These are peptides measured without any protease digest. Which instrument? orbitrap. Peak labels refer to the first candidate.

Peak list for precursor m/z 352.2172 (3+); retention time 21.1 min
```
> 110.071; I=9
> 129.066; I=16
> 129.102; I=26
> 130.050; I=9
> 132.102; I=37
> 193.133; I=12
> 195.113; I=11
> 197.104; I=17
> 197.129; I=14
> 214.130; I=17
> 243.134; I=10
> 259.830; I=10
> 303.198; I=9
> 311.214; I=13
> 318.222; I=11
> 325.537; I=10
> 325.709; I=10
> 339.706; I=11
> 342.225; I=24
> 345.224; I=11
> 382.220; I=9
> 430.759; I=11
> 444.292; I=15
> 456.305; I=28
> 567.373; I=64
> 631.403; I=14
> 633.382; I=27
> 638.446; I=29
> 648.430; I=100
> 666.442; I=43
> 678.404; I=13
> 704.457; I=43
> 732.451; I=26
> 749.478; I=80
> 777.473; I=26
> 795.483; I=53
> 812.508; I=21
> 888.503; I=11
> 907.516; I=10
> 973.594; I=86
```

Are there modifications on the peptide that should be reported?
None to report.

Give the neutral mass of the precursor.
1053.630 Da, which is the difference m/z − 1.00728 multiplied by 3.

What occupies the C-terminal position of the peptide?
L/I (leucine or isoleucine).

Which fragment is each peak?
ion	m/z
y1 +L	132.102
b2 +GR	214.130
b3 +K	342.225
b5 +PK	567.373
b6 +V	666.442
b7 +E	795.483
y2-NH3	243.134
b2-NH3	197.104
b6-H2O	648.430
b7-H2O	777.473
a6	638.446

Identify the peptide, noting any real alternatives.
GRKPKVEQL
Certainty: 99%
Other possibilities: -

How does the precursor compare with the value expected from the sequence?
Theoretical m/z = 352.2171, thus error = +0.3 ppm.